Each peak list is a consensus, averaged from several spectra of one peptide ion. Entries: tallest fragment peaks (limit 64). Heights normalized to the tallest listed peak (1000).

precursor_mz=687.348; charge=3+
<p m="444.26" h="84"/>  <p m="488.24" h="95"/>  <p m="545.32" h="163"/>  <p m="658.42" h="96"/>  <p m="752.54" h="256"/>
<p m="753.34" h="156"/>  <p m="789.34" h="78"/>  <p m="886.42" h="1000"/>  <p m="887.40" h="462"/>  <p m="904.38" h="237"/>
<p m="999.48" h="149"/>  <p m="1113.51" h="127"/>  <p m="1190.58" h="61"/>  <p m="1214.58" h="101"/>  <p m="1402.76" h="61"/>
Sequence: EALGWTSTTNLPEDLKER
Match confidence: 0.90
Modified residues: none
Formula: C89H142N24O32
Matched intensity: 80%
Residues the ladder does not order: E1-W5, S7-T8, E13-D14, L15-R18
Annotated peaks: y(7) = 886.42 | y(7)+i = 887.40 | y(13)(2+) = 752.54 | y(4) = 545.32 | y(8) = 999.48 | y(9) = 1113.51 | y(10) = 1214.58 | y(11)(2+) or b(6) = 658.42 | y(6) = 789.34 | y(12) = 1402.76

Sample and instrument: In terms of species, the sample is from Zea mays. Fragmentation: HCD. Fragment tolerance: 0.5 m/z.